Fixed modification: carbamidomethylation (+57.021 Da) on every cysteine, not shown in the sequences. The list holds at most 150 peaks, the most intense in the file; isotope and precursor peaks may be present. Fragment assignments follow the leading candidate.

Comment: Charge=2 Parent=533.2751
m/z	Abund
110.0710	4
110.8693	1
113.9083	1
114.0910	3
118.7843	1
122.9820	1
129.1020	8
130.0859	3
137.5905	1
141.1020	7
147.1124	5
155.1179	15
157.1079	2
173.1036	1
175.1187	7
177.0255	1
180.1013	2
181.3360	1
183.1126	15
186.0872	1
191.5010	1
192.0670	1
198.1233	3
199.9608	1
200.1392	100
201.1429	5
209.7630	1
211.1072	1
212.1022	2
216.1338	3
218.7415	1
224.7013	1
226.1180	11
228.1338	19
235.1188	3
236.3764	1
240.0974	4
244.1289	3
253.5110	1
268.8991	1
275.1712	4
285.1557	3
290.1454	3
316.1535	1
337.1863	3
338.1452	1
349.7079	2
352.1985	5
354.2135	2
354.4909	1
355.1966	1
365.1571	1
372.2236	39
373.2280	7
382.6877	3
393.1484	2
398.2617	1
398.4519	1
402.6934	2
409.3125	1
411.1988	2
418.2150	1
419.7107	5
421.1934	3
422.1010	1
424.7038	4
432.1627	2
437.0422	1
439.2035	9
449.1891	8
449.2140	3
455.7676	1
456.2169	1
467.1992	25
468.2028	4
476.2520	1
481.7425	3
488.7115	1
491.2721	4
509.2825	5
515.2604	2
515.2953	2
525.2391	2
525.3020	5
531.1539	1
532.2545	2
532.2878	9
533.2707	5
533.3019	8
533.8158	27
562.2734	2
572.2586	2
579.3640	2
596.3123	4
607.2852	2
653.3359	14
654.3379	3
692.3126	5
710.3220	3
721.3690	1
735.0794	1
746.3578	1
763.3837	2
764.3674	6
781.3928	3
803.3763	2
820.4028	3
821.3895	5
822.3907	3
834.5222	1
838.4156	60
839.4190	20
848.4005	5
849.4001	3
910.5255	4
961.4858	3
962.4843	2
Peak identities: 147.1124 [y1+ +K], 275.1712 [y2+ +Q], 372.2236 [y3+ +P], 509.2825 [y4+ +H], 596.3123 [y5+ +S], 653.3359 [y6+ +G], 781.3928 [y7+ +Q], 838.4156 [y8+ +G], 419.7107 [y8++], 476.2520 [y9++ +I], 228.1338 [b2+ +NI], 285.1557 [b3+ +G], 129.1020 [y1-H2O+], 130.0859 [y1-NH3+], 354.2135 [y3-H2O+], 355.1966 [y3-NH3+], 491.2721 [y4-H2O+], 290.1454 [y5-NH3++], 763.3837 [y7-H2O+], 764.3674 [y7-NH3+], 382.6877 [y7-NH3++], 820.4028 [y8-H2O+], 821.3895 [y8-NH3+], 411.1988 [y8-NH3++], 211.1072 [b2-NH3+], 200.1392 [a2+], 533.2707 [p++], 186.0872 [GQ internal], 198.1233 [PQ-CO internal], 226.1180 [PQ internal], 235.1188 [HP internal], 110.0710 [Imm-H], 201.1429 [a2+ iso1], 373.2280 [y3+ iso1], 654.3379 [y6+ iso1], 822.3907 [y8-NH3+ iso1], 839.4190 [y8+ iso1]
Likeliest peptide: NIGQGSHPQK (confidence 0.99)
Elemental formula: C44H72N16O15
Precursor error: -0.6 ppm
Cleavages seen: 9 of 9
Source protein: Filamin-B (FLNB, O75369)
Protein's organism: Homo sapiens
Neutral mass: 1064.536 Da

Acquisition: The analysed material came from Homo sapiens. The sample: clinical group: histologically normal; time: adult; material: ovary; extract: SDS-PAGE gel protein fractionation; method: gel fractionation, LTQ Orbitrap Elite; fraction: 04. The fragments were produced by HCD.